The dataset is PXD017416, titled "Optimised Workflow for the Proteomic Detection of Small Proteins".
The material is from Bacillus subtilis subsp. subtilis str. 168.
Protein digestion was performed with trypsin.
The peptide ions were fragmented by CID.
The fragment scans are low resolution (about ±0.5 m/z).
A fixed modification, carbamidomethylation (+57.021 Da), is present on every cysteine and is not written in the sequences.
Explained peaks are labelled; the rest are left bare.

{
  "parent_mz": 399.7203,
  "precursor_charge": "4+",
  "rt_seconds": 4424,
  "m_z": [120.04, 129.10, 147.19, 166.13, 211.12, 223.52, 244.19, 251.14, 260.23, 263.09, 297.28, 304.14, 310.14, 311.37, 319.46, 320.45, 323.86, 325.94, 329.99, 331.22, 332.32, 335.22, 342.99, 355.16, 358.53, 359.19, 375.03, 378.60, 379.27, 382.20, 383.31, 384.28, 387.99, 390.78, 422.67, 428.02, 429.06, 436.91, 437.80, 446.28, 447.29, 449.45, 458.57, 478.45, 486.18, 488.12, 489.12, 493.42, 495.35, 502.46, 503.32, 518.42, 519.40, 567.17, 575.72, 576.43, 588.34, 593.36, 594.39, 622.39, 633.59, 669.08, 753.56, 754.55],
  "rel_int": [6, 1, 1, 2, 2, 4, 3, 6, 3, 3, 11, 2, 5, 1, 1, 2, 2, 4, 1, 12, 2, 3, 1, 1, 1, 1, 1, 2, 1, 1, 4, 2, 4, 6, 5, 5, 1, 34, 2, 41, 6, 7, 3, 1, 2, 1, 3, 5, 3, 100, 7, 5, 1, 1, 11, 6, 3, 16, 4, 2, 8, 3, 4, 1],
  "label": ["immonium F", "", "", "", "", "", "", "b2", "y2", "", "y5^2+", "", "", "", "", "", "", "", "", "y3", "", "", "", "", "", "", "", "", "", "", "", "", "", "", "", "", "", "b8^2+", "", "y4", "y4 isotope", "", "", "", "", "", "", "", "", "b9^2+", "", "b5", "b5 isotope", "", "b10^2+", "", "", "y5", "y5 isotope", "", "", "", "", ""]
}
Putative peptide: LHPGLKPEMFDALK [99%]
Elemental formula: C74H118N18O19S; Monoisotopic mass: 1594.8541 Da; Error: -1.3 ppm; Share of listed intensity explained: 65%; Backbone bonds with an ion: 7 of 13; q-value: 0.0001; Source protein: L-asparaginase 1 (ansA, P26900); Protein positions: 210-223; Protein's organism: Bacillus subtilis; Measured neutral mass: 1594.852 Da